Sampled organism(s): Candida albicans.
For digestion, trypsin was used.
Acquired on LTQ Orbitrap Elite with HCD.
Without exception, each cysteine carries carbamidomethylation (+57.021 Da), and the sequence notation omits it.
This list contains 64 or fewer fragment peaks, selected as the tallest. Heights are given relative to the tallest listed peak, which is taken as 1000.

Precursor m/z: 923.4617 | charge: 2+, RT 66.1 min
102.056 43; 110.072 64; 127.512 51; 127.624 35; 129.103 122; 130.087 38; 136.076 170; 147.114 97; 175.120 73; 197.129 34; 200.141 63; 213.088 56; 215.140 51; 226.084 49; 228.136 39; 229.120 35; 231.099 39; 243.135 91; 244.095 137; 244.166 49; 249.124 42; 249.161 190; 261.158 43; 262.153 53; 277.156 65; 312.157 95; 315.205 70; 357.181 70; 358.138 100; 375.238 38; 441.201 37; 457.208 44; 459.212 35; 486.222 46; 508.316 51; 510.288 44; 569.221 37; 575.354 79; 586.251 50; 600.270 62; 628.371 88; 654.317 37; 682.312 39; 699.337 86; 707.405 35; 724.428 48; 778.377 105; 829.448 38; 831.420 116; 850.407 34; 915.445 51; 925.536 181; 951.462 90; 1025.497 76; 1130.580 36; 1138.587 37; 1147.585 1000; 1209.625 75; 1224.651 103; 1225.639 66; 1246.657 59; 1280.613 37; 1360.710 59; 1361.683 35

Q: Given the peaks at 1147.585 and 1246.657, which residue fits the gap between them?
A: A gap of 99.072 fits valine (V), residue mass 99.068.

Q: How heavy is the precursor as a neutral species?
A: Multiplying (m/z − 1.00728) by 2 gives a neutral mass of 1844.909 Da.

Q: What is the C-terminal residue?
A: Arginine (R).

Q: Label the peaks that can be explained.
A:
* 102.056 = imm E
* 175.120 = y1
* 215.140 = a2
* 243.135 = b2
* 262.153 = y2
* 357.181 = b3
* 358.138 = internal-NEN
* 375.238 = y3
* 457.208 = internal-NENV
* 486.222 = b4
* 575.354 = y5
* 600.270 = b5
* 682.312 = b6-NH3
* 699.337 = b6
* 778.377 = b7-H2O
* 850.407 = y7
* 951.462 = y8
* 1147.585 = y10
* 1246.657 = y11
* 1360.710 = y12

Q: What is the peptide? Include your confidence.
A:
- IENENVPVTCDTVISR [almost certain, 99%]

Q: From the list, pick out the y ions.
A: y1, y2, y3, y5, y7, y8, y10, y11 and y12.

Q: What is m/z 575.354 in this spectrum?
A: m/z 575.354 is identified as y5, representing the last 5 residues (TVISR), charge 1+.